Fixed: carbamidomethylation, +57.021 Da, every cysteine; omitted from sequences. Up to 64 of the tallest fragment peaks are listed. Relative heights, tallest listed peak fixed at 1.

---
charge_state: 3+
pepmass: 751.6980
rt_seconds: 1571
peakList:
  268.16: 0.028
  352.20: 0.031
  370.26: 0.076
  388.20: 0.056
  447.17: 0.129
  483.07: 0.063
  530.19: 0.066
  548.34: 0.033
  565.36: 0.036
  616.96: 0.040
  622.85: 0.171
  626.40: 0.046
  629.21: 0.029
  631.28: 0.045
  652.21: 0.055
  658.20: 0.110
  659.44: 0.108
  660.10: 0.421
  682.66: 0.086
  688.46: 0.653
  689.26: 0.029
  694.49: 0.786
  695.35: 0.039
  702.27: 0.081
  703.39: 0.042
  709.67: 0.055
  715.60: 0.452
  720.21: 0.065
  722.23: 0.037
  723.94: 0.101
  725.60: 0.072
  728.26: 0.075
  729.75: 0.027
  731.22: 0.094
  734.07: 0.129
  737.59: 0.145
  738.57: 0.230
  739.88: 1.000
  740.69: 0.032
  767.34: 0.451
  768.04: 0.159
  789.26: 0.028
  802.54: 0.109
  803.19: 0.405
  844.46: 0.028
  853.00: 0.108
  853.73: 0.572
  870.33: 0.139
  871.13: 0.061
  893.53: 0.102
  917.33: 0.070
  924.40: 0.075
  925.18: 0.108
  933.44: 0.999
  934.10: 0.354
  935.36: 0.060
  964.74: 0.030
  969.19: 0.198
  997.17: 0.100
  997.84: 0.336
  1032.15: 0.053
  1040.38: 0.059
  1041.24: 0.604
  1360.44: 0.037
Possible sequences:
  ATSGACTASQPQEAPPK[Label:13C(6)]PAEDK[Label:13C(6)] | 0.99
Mods: a heavy SILAC label on K17 and a heavy SILAC label on K22 | Monoisotopic mass: 2252.0782 Da | Error: -2.7 ppm | Bonds covered: 14 of 21 | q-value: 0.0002 | From protein: Putative lipid scramblase CLPTM1 (Clptm1, Q8VBZ3) | Protein positions: 640-661 | Taxon: Mus musculus
What each peak is: y2 at 268.16; y5 at 565.36; y8 at 893.53; y8^2+ at 447.17; y9 at 964.74; y12^2+ at 660.10; y13^2+ at 723.94; y14^2+ at 767.34; y15^2+ at 803.19; y16^2+ at 853.73; y17^2+ at 933.44; y17^3+ at 622.85; y18^2+ at 969.19; y19^2+ at 997.84; y20^2+ at 1041.24; y20^3+ at 694.49; y21^3+ at 728.26; b5 at 388.20; b8 at 720.21; b10 at 935.36; b14 at 1360.44; b5-H2O at 370.26; b6-H2O at 530.19; b7-H2O at 631.28; b8-H2O at 702.27; b9-H2O at 789.26; b10-H2O at 917.33; b8-H2O M+1 at 703.39

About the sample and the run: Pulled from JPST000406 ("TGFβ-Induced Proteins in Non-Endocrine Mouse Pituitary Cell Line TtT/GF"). Species: Mus musculus. The sample: strain: TtT/GF; material: cultured cells; silac mix: vehicle (light) and TGFβ (heavy); fraction: fraction 5. The protease here was trypsin. MS instrument: LTQ Orbitrap. MS2 resolution: low (0.5 m/z tolerance).